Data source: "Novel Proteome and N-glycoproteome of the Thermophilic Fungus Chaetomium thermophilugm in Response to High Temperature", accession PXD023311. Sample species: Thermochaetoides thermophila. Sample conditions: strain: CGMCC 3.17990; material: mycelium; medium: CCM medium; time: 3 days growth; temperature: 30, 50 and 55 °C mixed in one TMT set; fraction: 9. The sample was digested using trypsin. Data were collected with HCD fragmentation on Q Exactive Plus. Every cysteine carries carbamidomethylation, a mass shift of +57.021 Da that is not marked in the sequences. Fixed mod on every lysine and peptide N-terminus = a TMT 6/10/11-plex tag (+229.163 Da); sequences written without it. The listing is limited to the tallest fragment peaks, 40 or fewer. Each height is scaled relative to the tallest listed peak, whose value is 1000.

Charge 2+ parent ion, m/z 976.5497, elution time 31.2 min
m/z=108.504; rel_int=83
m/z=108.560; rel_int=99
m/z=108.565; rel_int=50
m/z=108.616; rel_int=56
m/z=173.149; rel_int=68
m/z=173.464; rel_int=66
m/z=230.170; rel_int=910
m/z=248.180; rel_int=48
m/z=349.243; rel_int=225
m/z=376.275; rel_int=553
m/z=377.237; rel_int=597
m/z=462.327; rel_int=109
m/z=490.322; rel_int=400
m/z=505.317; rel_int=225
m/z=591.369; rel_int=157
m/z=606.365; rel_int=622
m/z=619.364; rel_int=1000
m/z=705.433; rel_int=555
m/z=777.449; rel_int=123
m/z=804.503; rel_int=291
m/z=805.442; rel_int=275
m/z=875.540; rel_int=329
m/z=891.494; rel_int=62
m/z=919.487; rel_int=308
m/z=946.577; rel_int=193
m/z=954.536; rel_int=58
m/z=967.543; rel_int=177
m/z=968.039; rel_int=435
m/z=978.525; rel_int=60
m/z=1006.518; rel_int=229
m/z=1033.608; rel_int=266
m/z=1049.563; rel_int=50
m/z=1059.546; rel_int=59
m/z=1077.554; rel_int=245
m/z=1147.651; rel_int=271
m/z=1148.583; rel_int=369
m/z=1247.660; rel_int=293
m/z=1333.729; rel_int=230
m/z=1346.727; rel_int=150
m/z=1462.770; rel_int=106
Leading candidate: FLEWNSAAVVTEK, 99%
Modifications: only the fixed ones
Theoretical neutral mass: 1951.0821 Da
From protein: Cystathionine beta-synthase (CTHT_0022050, G0S402)
Location: 492-504
Species: Chaetomium thermophilum
Observed mass: 1951.085 Da
Fragment annotation:
m/z=108.504; rel_int=83; assignment=n/a
m/z=108.560; rel_int=99; assignment=n/a
m/z=108.565; rel_int=50; assignment=n/a
m/z=108.616; rel_int=56; assignment=n/a
m/z=173.149; rel_int=68; assignment=n/a
m/z=173.464; rel_int=66; assignment=n/a
m/z=230.170; rel_int=910; assignment=whole tag
m/z=248.180; rel_int=48; assignment=n/a
m/z=349.243; rel_int=225; assignment=a1
m/z=376.275; rel_int=553; assignment=y1
m/z=377.237; rel_int=597; assignment=b1
m/z=462.327; rel_int=109; assignment=a2
m/z=490.322; rel_int=400; assignment=b2
m/z=505.317; rel_int=225; assignment=y2
m/z=591.369; rel_int=157; assignment=a3
m/z=606.365; rel_int=622; assignment=y3
m/z=619.364; rel_int=1000; assignment=b3
m/z=705.433; rel_int=555; assignment=y4
m/z=777.449; rel_int=123; assignment=a4
m/z=804.503; rel_int=291; assignment=y5
m/z=805.442; rel_int=275; assignment=b4
m/z=875.540; rel_int=329; assignment=y6
m/z=891.494; rel_int=62; assignment=a5
m/z=919.487; rel_int=308; assignment=b5
m/z=946.577; rel_int=193; assignment=y7
m/z=954.536; rel_int=58; assignment=n/a
m/z=967.543; rel_int=177; assignment=parent-H2O²⁺
m/z=968.039; rel_int=435; assignment=parent-NH3²⁺
m/z=978.525; rel_int=60; assignment=a6
m/z=1006.518; rel_int=229; assignment=b6
m/z=1033.608; rel_int=266; assignment=y8
m/z=1049.563; rel_int=50; assignment=a7
m/z=1059.546; rel_int=59; assignment=b7-H2O
m/z=1077.554; rel_int=245; assignment=b7
m/z=1147.651; rel_int=271; assignment=y9
m/z=1148.583; rel_int=369; assignment=b8
m/z=1247.660; rel_int=293; assignment=b9
m/z=1333.729; rel_int=230; assignment=y10
m/z=1346.727; rel_int=150; assignment=b10
m/z=1462.770; rel_int=106; assignment=y11